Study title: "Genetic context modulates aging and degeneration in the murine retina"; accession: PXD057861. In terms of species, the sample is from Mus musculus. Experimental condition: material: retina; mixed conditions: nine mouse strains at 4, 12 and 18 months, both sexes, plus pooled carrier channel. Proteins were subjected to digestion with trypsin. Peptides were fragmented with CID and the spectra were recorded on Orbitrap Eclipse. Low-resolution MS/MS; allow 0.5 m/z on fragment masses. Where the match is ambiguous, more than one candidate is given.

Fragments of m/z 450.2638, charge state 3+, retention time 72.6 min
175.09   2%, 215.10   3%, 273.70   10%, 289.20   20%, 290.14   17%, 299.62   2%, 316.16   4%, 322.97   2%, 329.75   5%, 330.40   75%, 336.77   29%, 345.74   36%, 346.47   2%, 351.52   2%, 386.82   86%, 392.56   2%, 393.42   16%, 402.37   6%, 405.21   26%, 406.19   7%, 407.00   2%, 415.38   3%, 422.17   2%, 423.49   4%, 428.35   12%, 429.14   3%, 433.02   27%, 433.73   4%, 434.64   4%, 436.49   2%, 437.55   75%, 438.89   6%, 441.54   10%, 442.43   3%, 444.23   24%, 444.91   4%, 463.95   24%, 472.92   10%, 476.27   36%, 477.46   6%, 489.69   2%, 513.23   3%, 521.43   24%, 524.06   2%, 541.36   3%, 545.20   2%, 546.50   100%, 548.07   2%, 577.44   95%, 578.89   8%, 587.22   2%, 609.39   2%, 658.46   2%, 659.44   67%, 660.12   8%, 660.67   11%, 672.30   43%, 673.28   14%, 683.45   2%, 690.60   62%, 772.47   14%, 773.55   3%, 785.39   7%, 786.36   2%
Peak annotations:
y1 +R: 175.09
y3 +DD: 405.21
y4 +A: 476.27
y5 +T: 577.44
y5(2+): 289.20
y6 +L: 690.60
y6(2+): 345.74
y7(2+) +L: 402.37
b2 +(tmtpro)-QL: 546.50
b2(2+): 273.70
b3 +L: 659.44
b3(2+): 330.40
b4 +L: 772.47
b4(2+): 386.82
b5(2+) +T: 437.55
b6(2+) +A: 472.92
y6-H2O(2+): 336.77
y7-H2O(2+): 393.42
b5-H2O(2+): 428.35
b6-H2O(2+): 463.95
b7-H2O(2+): 521.43
b8-H2O(2+): 578.89
y3 iso1: 406.19
y4 iso1: 477.46
b4 iso1: 773.55
ID: (tmtpro)-QLLLTADDR
Chance of being right: 0.99
Formula: C52[13C]7H102N14[15N]2O19 | Calculated mass: 1347.7683 Da | Precursor mass error: +1.0 ppm | Matched intensity: 78% | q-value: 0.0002 | Residues the ladder does not order: Q1-L2